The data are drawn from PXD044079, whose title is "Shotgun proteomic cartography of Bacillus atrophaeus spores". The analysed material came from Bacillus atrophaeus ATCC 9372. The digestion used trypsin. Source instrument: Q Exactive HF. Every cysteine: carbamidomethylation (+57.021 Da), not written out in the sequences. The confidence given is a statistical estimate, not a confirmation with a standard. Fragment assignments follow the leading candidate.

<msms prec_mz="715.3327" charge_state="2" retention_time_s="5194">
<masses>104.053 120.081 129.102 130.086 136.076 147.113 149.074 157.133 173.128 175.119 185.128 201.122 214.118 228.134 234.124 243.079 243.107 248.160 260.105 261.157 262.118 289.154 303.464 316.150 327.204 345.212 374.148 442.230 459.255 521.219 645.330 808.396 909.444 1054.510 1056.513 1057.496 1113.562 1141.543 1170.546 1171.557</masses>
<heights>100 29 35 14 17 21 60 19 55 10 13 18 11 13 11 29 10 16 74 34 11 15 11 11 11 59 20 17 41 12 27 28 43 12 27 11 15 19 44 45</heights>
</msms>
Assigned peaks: y1 (147.113), y2 (248.160), y3 (345.212), y4 (459.255), y5 (645.330), y6 (808.396), y7 (909.444), y8 (1056.513), y9 (1170.546), b2 (260.105), b3 (374.148), b4 (521.219), y1-H2O (129.102), y1-NH3 (130.086), y3-H2O (327.204), y4-NH3 (442.230), b2-NH3 (243.079), int. NF-CO (234.124), int. QN (243.107), int. NF (262.118), imm M (104.053), imm F (120.081), imm Y (136.076), y9 M+1 (1171.557)
Candidate: MQNFTYWNPTK
Probability correct: 99%
Modifications: none; Monoisotopic mass: 1428.6496 Da; Bond coverage: 9 of 10; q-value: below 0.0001; From protein: YugJ (BATR1942_13530, A0ABN3ZCA4); Protein positions: 1-11; Taxon: Bacillus atrophaeus; Order not shown by the fragments: M1-Q2